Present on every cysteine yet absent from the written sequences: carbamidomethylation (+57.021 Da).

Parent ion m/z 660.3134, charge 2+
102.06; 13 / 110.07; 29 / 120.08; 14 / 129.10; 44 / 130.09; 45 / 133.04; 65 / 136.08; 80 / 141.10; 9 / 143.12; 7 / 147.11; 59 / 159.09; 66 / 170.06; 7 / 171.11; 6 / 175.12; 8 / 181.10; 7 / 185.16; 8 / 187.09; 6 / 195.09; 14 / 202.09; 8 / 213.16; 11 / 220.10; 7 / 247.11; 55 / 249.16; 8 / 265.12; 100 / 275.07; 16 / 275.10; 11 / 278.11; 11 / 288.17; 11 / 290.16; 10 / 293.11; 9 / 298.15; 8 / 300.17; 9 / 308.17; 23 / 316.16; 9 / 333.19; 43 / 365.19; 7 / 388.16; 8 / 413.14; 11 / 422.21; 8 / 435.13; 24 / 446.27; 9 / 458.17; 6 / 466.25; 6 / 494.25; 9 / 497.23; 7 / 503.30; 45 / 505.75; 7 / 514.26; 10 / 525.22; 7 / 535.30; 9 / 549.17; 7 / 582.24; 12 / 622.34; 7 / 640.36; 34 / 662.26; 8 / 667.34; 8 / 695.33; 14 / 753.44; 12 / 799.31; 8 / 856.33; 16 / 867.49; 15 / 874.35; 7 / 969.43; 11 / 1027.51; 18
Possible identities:
- EYCNLHGLWK, probability 99%
PTMs: only the fixed ones
Chemical formula: C60H86N16O16S
Share of listed intensity explained: 74%
Neutral mass: 1318.612 Da
Order not shown by the fragments: E1-Y2
Interpreted peaks: a1 at 102.06; imm(H) at 110.07; y1-H2O at 129.10; y1-NH3 at 130.09; imm(C(cam)) at 133.04; imm(Y) at 136.08; int(GL-CO) at 143.12; y1 at 147.11; imm(W) at 159.09; int(GL) at 171.11; int(HG) at 195.09; a2 at 265.12; b2-H2O at 275.10; b2 at 293.11; int(LW) at 300.17; int(LHG) at 308.17; y2-NH3 at 316.16; y2 at 333.19; int(NLH) at 365.19; int(CNL) at 388.16; int(NLHG) at 422.21; b3-H2O at 435.13; y3 at 446.27; int(HGLW) at 494.25; y4 at 503.30; y8-NH3 2+ at 505.75; y8 2+ at 514.26; b4-H2O at 549.17; y5 at 640.36; b5-H2O at 662.26; y6 at 753.44; b6-H2O at 799.31; y7 at 867.49; b7 at 874.35; b8-H2O at 969.43; y8 at 1027.51

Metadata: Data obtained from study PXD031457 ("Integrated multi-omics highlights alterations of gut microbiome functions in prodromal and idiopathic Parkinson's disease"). Digestion enzyme: trypsin. MS instrument: Q Exactive HF.